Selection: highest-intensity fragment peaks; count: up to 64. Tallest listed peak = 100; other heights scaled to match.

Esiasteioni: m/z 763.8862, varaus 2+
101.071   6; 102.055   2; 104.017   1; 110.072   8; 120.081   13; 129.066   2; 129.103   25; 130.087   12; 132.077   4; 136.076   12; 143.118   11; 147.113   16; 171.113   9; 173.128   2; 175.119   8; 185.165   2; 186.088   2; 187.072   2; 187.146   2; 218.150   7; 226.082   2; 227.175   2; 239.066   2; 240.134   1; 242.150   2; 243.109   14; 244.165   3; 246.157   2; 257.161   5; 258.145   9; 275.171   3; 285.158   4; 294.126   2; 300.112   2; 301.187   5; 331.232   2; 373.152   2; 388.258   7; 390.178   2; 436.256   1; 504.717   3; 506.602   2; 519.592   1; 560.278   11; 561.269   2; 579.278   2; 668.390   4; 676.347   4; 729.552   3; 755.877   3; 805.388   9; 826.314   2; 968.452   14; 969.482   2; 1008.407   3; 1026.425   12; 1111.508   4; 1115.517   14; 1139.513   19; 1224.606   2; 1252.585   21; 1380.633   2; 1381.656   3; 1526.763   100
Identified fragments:
  101.071 imm(Q)
  102.055 imm(E)
  129.103 y1-H2O
  130.087 y1-NH3
  147.113 y1
  257.161 y2-H2O
  258.145 y2-NH3
  275.171 y2
  300.112 b2
  388.258 y3
  504.717 b9-H2O++
  826.314 b7
  1008.407 b9-H2O
  1026.425 b9
  1139.513 b10
  1224.606 a11
  1252.585 b11
  1526.763 precursor
Sequence: C[Pyro-carbamidomethyl]RPENGEVTLLQK, probability 0.70 / something unlisted, probability 0.30
Neutral mass: 1525.758 Da

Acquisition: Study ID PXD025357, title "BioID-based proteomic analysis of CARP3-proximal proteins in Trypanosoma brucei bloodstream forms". Biological source: Trypanosoma brucei. Recorded for this sample: material: cells; time: bloodstream form. The sample was digested using trypsin. These spectra were measured on Q Exactive. Where isotope peaks gave a fragment's charge, it was converted to its singly charged m/z.